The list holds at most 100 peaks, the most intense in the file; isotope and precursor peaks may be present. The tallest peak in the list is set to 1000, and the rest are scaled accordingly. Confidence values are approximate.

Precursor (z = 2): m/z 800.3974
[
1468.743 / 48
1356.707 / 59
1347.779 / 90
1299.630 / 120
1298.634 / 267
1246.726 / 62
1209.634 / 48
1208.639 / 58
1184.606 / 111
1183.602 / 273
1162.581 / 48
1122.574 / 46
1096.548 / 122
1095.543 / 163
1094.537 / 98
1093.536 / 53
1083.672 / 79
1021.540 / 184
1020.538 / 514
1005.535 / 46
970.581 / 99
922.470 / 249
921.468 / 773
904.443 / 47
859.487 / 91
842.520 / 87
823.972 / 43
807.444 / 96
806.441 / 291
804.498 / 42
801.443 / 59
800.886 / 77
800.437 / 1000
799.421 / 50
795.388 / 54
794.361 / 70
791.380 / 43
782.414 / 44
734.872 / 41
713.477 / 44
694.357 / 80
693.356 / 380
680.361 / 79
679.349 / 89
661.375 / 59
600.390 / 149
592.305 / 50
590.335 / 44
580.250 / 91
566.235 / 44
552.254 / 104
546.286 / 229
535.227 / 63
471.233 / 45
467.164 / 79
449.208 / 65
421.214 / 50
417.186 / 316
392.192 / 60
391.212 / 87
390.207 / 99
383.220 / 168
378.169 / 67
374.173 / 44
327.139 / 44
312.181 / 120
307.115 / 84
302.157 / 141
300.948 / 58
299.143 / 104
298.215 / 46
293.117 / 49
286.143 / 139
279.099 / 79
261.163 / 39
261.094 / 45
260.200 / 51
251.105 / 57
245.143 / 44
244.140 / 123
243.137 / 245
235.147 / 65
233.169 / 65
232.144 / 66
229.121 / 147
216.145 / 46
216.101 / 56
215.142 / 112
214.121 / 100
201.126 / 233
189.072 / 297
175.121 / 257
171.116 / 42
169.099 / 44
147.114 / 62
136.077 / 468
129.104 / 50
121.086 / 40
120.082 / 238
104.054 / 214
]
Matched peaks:
104.054,M immonium
120.082,F immonium
121.086,F immonium isotope
136.077,Y immonium
171.116,int. GL
175.121,y1
189.072,b2
233.169,int. IF-CO
251.105,int. DY-CO
261.163,int. IF
279.099,int. DY
286.143,int. GLD
302.157,b3
312.181,y2
378.169,int. DYV
383.220,y3
417.186,b4
449.208,int. GLDY
546.286,y4
552.254,a5
580.250,b5
592.305,y9++
693.356,y5
694.357,y5 isotope
734.872,y12++
806.441,y6
807.444,y6 isotope
904.443,y7-NH3
921.468,y7
922.470,y7 isotope
1020.538,y8
1021.540,y8 isotope
1183.602,y9
1184.606,y9 isotope
1298.634,y10
1299.630,y10 isotope
1468.743,y12
Top candidate: MGLDYVDIFYAHR
Conf.: very high
Molecular formula: C74H106N18O20S
Backbone bonds with an ion: 12 of 12
Precursor neutral mass: 1598.780 Da
Order not fixed by the main ion series: none
Likely co-fragmented peptide: EVYYEANAITYLQELPSIKR (3+), giving b2 229.121, y5 600.390, y6 713.477, y7 842.520, y8 970.581, y9 1083.672, y10 1246.726, y11 1347.779

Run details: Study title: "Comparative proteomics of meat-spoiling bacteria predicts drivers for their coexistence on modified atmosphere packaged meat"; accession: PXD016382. Sample conditions: material: bacterial cells; medium: meat simulation medium; time: exponential growth phase. enzyme=trypsin. Tandem mass spectra were obtained on Q Exactive HF-X by means of HCD fragmentation.